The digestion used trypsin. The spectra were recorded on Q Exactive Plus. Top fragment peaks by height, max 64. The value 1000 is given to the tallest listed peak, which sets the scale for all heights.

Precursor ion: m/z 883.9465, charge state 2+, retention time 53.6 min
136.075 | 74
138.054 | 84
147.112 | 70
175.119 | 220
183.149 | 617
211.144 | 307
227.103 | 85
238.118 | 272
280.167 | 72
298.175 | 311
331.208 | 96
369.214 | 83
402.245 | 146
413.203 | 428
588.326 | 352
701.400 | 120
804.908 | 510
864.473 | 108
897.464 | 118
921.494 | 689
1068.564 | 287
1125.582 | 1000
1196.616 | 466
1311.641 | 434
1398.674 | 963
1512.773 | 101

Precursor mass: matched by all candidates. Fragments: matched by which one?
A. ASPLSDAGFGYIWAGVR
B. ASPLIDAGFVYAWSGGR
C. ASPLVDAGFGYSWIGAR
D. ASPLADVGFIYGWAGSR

Best fit: A
For the b and y ions, the match counts are 14 for A, 4 for B, 4 for C and 4 for D.

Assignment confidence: 99%
Fragment matches: Y immonium = 136.075 | y1 = 175.119 | int(PL-CO) = 183.149 | int(PL) = 211.144 | b3-H2O = 238.118 | int(SPL-H2O) = 280.167 | int(SPL) = 298.175 | y3 = 331.208 | b4 = 369.214 | y4 = 402.245 | int(PLSD) = 413.203 | y5 = 588.326 | y6 = 701.400 | y15^2+ = 804.908 | y7 = 864.473 | y8 = 921.494 | y9 = 1068.564 | y10 = 1125.582 | y11 = 1196.616 | y12 = 1311.641 | y13 = 1398.674